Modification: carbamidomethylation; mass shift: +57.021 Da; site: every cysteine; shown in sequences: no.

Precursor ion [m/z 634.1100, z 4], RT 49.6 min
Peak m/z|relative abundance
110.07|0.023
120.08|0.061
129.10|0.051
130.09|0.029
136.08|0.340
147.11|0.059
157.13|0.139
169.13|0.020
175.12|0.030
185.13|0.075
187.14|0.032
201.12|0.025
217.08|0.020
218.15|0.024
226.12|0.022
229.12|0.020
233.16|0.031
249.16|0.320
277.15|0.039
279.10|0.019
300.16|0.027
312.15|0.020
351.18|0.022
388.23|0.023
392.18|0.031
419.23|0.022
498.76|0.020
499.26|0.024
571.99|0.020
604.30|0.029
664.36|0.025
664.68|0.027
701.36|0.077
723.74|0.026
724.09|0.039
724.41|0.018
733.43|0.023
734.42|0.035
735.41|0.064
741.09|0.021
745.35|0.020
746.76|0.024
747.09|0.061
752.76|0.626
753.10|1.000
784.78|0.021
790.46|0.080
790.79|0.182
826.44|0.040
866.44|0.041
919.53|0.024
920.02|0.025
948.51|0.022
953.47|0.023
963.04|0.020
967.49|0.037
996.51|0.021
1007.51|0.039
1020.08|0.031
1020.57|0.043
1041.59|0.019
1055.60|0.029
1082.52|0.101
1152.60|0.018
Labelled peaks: 147.11 (y1 +K), 218.15 (y2 +A), 419.23 (y4 +SN), 1041.59 (y19^2), 723.74 (y20^3 +S), 752.76 (y21^3 +S), 790.46 (y22^3 +I), 277.15 (b2 +YI), 734.42 (b20^3), 129.10 (y1-H2O), 130.09 (y1-NH3), 201.12 (y2-NH3), 249.16 (a2), 136.08 (Imm-Y), 724.09 (y20^3 isotope), 753.10 (y21^3 isotope), 790.79 (y22^3 isotope)
Likeliest peptide: YISSQIERPIRIVALSSSLSNAK selected as M+1 - 90%
Modifications: none
Elemental formula: C111H190N32O35
Theoretical neutral mass: 2531.4071 Da
Matched intensity: 65%
Source protein: U5 small nuclear ribonucleoprotein 200 kDa helicase (SNRNP200, O75643)
Organism: Homo sapiens

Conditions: Sampled organism(s): Homo sapiens. Proteins were digested with trypsin. Method used for fragmentation: HCD.